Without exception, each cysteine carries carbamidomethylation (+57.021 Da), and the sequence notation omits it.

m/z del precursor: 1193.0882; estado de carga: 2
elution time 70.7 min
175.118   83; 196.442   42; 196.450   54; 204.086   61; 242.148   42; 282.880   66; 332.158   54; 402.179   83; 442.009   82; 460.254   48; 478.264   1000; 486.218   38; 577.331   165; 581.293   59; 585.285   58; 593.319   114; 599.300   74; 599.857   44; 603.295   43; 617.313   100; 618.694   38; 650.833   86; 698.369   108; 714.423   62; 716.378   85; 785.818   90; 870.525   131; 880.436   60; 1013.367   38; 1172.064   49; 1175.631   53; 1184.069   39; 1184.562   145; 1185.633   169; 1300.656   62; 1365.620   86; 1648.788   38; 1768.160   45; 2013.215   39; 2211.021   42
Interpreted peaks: y1 175.118, y6 714.423, y7 870.525, y10 1185.633, y10++ 593.319, y11 1300.656, y11++ 650.833, b2 242.148, b3 402.179, b19 2211.021, p-H2O++ 1184.069, p-NH3++ 1184.562
Rank 1: IQCLQQQADDAEDRAQVLQR (90%)
Mods: only the fixed ones
Calculated mass: 2384.1503 Da
Precursor mass error: +4.9 ppm
Explained intensity: 28%
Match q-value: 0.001
Source protein: Tropomyosin 4a (TPM4, A0A671VHR7)
Position in protein: 15-34
Protein's organism: Sparus aurata

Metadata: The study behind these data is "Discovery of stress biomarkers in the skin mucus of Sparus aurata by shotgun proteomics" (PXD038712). Origin (species): Sparus aurata. Sample conditions: material: skin mucus; treatment: hypoxia. The digesting enzyme was trypsin. Instrument = Q Exactive.